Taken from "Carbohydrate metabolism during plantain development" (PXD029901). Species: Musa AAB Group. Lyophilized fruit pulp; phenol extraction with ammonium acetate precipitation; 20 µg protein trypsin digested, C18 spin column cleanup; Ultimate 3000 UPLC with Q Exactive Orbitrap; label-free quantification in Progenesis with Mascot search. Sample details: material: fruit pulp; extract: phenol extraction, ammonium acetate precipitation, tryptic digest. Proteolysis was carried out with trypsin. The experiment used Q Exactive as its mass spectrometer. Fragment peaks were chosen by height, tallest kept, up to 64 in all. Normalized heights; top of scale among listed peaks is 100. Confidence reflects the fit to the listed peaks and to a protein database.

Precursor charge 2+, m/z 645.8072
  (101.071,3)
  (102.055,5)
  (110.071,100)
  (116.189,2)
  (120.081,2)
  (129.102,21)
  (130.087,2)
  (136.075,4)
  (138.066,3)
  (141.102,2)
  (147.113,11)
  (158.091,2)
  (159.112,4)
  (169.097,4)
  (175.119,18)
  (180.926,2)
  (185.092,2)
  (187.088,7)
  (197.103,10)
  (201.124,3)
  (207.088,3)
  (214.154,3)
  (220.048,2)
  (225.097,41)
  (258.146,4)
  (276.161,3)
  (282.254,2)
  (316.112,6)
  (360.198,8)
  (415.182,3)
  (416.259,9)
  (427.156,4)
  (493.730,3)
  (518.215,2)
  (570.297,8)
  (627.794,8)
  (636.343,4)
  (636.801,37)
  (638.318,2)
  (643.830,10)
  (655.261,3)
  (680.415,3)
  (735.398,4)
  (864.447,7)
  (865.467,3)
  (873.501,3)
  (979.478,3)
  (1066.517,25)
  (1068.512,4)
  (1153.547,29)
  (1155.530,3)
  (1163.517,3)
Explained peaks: 175.119: y1 +R | 360.198: y3 +GQ | 636.343: y5 +YL | 864.447: y7 +EV | 979.478: y8 +D | 1066.517: y9 +S | 1153.547: y10 +S | 225.097: b2 +HS | 427.156: b4 +SD | 655.261: b6 +EV | 158.091: y1-17 | 207.088: b2-18 | 197.103: a2 | 636.801: prec-18^2 | 101.071: immonium Q | 102.055: immonium E | 110.071: immonium H | 136.075: immonium Y
Match: HSSDEVYLGQR
Confidence: very strong
Next best: nothing close
Modifications: none; Calculated mass: 1289.6000 Da; Mass error: -0.1 ppm; Backbone bonds with an ion: 7 of 10; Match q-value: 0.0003; Measured neutral mass: 1289.600 Da; Residues the ladder does not order: E5-V6, Y7-L8, G9-Q10